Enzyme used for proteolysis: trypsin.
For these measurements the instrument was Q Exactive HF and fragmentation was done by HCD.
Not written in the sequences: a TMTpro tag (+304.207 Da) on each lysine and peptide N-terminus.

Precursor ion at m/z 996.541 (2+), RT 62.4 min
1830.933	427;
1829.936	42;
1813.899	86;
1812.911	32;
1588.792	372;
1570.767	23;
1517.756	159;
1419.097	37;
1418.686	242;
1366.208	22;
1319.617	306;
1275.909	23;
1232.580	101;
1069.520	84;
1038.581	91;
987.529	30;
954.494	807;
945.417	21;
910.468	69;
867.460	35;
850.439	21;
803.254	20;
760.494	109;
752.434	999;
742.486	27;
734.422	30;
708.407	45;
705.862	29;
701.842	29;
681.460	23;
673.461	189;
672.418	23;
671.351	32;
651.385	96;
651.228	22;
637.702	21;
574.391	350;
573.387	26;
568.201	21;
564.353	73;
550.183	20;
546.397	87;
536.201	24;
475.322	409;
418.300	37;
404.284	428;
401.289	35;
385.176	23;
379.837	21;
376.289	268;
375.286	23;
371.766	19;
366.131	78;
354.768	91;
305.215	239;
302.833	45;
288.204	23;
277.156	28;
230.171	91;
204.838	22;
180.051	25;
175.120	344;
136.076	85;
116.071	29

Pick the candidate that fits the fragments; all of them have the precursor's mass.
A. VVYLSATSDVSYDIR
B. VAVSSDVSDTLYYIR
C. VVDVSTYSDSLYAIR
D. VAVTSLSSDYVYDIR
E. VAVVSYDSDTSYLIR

VAVVSYDSDTSYLIR, labeled E. b and y ions matched in the spectrum: 4 for A, 8 for B, 4 for C, 8 for D and 20 for E.

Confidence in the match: very high
Assigned peaks: imm. Y at 136.08 | y1 at 175.12 | int(YL) at 277.16 | y2 at 288.20 | whole tag at 305.22 | int(SYD) at 366.13 | a1 at 376.29 | y3 at 401.29 | b1 at 404.28 | b2 at 475.32 | a3 at 546.40 | y4 at 564.35 | b3 at 574.39 | y5 at 651.39 | b4 at 673.46 | y6-H2O at 734.42 | b5-H2O at 742.49 | y6 at 752.43 | b5 at 760.49 | y7-NH3 at 850.44 | y7 at 867.46 | y8 at 954.49 | precursor-H2O++ at 987.53 | b7 at 1038.58 | y9 at 1069.52 | y10 at 1232.58 | y11 at 1319.62 | y12 at 1418.69 | y13 at 1517.76 | y14 at 1588.79